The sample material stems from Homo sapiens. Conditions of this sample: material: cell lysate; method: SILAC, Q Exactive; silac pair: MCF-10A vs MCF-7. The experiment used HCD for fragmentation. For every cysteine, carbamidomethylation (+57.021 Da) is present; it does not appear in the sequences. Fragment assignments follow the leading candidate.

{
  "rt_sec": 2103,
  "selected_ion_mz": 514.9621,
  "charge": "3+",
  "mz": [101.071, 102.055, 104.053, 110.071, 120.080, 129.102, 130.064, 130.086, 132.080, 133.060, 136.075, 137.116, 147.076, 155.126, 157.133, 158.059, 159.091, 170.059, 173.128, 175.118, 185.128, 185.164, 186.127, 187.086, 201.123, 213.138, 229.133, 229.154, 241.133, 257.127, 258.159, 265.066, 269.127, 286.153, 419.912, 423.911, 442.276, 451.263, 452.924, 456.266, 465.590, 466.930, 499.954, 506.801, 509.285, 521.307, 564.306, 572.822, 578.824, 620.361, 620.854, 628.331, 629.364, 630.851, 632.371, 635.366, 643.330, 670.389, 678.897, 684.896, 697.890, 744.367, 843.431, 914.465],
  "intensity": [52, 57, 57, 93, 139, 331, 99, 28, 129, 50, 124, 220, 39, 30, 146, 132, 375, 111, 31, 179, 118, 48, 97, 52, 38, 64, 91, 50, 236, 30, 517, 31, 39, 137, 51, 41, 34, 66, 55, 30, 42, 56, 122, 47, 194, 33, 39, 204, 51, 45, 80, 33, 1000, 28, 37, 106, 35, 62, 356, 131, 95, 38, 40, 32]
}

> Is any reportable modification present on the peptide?
Modifications to report: none.

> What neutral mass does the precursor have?
Neutral mass = 3 × (m/z − 1.00728) = 1541.864 Da.

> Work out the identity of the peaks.
175.118 y(1) +R | 451.263 y(7)(2+) | 572.822 y(9)(2+) +DK | 629.364 y(10)(2+) +L | 419.912 y(10)(3+) | 678.897 y(11)(2+) +V | 286.153 b(2) +WV | 442.276 b(7)(2+) | 620.361 b(10)(2+) +AER | 506.801 y(8)-17(2+) | 564.306 y(9)-17(2+) | 620.854 y(10)-17(2+) | 670.389 y(11)-17(2+) | 258.159 a(2) | 509.285 prec-17(3+) | 102.055 imm(E) | 159.091 imm(W)

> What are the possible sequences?
WVLDKLKAERER
Estimated confidence: 99%